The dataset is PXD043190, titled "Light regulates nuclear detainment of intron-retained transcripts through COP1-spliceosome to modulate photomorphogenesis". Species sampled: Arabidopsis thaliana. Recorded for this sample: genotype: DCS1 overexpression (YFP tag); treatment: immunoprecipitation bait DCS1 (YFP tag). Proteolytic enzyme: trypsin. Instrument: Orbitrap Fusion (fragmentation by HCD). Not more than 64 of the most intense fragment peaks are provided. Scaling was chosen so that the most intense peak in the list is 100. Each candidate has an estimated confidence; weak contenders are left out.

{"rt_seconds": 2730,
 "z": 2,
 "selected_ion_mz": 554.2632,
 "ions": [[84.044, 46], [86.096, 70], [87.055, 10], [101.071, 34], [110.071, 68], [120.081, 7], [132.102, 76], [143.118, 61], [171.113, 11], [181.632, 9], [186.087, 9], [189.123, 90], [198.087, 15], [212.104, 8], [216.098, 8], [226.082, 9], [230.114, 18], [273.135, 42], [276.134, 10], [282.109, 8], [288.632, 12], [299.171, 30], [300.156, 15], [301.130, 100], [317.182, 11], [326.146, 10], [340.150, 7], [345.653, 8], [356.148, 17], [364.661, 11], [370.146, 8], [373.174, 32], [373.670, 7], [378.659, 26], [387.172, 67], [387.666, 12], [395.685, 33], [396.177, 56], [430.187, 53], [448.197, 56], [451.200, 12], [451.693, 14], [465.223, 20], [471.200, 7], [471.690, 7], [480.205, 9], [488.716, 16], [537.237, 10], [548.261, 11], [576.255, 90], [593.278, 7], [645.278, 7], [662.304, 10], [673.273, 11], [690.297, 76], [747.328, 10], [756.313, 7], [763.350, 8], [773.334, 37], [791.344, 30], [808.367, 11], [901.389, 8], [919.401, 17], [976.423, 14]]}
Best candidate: HYFQNTQGL
Confidence in the match: confident, 99%
PTMs: none
Formula: C50H70N14O15
Share of listed intensity explained: 80%
Backbone bonds with an ion: 7 of 8
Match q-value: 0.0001
Measured neutral mass: 1106.512 Da
Residues whose order the peaks leave open: H1-Y2
Annotation:
  301.130 b2
  189.123 y2
  576.255 b4
  690.297 b5
  132.102 y1
  86.096 imm(L/I)
  110.071 imm(H)
  387.172 b6-18(2+)
  448.197 b3
  396.177 b6(2+)
  430.187 b3-18
  84.044 imm(Q-17)
  273.135 a2
  773.334 b6-18
  101.071 imm(Q)
  791.344 b6
  299.171 y3-18
  230.114 internal-TQ
  919.401 b7
  488.716 b8(2+)
  198.087 internal-NT-18
  300.156 y3-17
  451.693 b7-17(2+)
  976.423 b8
  451.200 b7-18(2+)
  387.666 b6-17(2+)
  288.632 b4(2+)
  548.261 a4
  317.182 y3
  171.113 y2-18
  673.273 b5-17
  276.134 internal-FQ
  87.055 imm(N)
  662.304 a5
  480.205 b8-17(2+)
  186.087 internal-QG
  216.098 internal-NT
  212.104 internal-TQ-18
  901.389 b7-18
  763.350 a6
  345.653 b5(2+)
  120.081 imm(F)